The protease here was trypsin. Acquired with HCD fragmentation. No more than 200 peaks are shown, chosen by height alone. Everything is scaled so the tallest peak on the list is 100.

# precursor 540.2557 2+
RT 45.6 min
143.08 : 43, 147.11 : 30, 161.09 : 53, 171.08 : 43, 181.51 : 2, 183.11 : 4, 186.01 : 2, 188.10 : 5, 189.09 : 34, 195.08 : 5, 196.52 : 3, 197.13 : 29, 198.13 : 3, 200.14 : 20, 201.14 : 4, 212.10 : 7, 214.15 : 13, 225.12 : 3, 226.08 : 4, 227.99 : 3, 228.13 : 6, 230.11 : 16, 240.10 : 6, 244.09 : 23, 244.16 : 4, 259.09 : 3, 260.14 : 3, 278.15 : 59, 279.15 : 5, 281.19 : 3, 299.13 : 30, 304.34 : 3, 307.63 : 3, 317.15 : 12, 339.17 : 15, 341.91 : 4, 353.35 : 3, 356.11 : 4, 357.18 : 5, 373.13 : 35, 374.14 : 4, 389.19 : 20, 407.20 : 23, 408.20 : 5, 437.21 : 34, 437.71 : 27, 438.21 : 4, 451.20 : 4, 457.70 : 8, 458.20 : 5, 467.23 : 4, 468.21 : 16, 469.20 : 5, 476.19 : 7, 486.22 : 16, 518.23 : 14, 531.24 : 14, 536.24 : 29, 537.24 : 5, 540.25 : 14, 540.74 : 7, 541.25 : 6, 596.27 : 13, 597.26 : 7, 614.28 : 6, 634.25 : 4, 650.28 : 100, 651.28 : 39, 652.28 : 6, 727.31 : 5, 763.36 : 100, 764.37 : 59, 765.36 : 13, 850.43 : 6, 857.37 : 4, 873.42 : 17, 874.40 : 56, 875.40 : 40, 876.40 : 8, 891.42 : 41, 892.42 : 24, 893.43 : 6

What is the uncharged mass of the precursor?
Neutral mass: 1078.497 Da; formula: (m/z − 1.00728) × 2.

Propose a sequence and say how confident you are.
  STQINEEMK: 0.99

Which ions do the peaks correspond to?
147.11 -> y1 | 278.15 -> y2 | 407.20 -> y3 | 536.24 -> y4 | 650.28 -> y5 | 763.36 -> y6 | 891.42 -> y7 | 189.09 -> b2 | 317.15 -> b3 | 260.14 -> y2-H2O | 389.19 -> y3-H2O | 518.23 -> y4-H2O | 873.42 -> y7-H2O | 874.40 -> y7-NH3 | 437.21 -> y7-H2O 2+ | 171.08 -> b2-H2O | 299.13 -> b3-H2O | 161.09 -> a2 | 200.14 -> int(IN-CO) | 212.10 -> int(TQ-H2O) | 226.08 -> int(NE-H2O) | 228.13 -> int(IN) | 230.11 -> int(TQ) | 244.09 -> int(NE) | 259.09 -> int(EE) | 339.17 -> int(INE-H2O) | 357.18 -> int(INE) | 373.13 -> int(NEE) | 486.22 -> int(INEE) | 201.14 -> int(IN-CO) iso1 | 279.15 -> y2 iso1 | 374.14 -> int(NEE) iso1 | 408.20 -> y3 iso1 | 437.71 -> y7-H2O 2+ iso1 | 438.21 -> y7-H2O 2+ iso2 | 537.24 -> y4 iso1 | 651.28 -> y5 iso1 | 764.37 -> y6 iso1 | 765.36 -> y6 iso2 | 875.40 -> y7-NH3 iso1 | 876.40 -> y7-NH3 iso2 | 892.42 -> y7 iso1 | 893.43 -> y7 iso2

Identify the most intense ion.
m/z 650.28 is assigned as y5, that is, the last 5 residues (NEEMK), charge 1+.